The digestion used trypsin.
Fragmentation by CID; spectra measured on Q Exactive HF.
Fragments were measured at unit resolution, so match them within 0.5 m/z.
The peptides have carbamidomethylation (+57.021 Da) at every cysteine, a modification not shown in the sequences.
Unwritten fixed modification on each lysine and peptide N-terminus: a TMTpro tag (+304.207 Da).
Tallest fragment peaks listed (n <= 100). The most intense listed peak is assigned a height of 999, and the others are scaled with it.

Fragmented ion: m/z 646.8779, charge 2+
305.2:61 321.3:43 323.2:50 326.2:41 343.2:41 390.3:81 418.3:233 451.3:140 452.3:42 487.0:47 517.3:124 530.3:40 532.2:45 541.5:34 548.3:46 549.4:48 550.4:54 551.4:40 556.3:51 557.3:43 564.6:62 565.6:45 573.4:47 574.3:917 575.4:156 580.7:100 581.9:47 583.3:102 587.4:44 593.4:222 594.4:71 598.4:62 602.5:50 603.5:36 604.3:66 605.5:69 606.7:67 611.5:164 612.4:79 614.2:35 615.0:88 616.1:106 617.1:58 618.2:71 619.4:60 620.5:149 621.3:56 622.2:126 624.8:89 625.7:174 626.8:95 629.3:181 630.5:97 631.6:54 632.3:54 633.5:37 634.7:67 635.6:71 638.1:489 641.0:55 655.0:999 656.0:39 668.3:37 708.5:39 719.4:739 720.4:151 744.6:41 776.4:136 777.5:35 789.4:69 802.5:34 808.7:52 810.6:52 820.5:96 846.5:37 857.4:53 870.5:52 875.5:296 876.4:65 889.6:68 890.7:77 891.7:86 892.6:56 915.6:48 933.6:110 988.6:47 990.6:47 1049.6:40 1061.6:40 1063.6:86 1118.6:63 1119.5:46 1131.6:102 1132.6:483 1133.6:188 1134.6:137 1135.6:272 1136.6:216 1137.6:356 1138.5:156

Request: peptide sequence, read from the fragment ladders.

For precursor m/z 646.8779 and charge 2+: neutral mass 1291.741 Da.

From the C-terminus, the y series, with water plus one proton (19.018) as its origin:
y? 574.3: +555.3 = an open gap
y? 776.4: +202.1 = a gap, perhaps A + M, or D + S, or T + T
y? 875.5: +99.1 = V
Difference between MH+ and the last y ion: 417.2 = L/I with the terminal +304.21

b ladder, starting at 1.007 for a proton, read from the N-terminus:
b1 418.3: +417.3 = L/I with the terminal +304.21
b2 517.3: +99.0 = V
b3 604.3: +87.0 = S
b4 719.4: +115.1 = D
b5 820.5: +101.1 = T
b6 933.6: +113.1 = L/I
b7 990.6: +57.0 = G
b8 1118.6: +128.0 = Q
Delta mass, final b ion to full peptide (MH+ minus water): 156.1 = R

The peptide in the match is LVSDTIGQR, at 1291.742 Da by calculation. Caveat: nothing in these steps tells L from I.

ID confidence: very high
Identified fragments:
390.3 a1
418.3 b1
517.3 b2
556.3 y5-H2O
574.3 y5
575.4 y5 isotope
604.3 b3
638.1 p-H2O(2+)
719.4 b4
720.4 b4 isotope
776.4 y7
777.5 y7 isotope
802.5 b5-H2O
820.5 b5
875.5 y8
876.4 y8 isotope
915.6 b6-H2O
933.6 b6
990.6 b7
1118.6 b8
1119.5 b8 isotope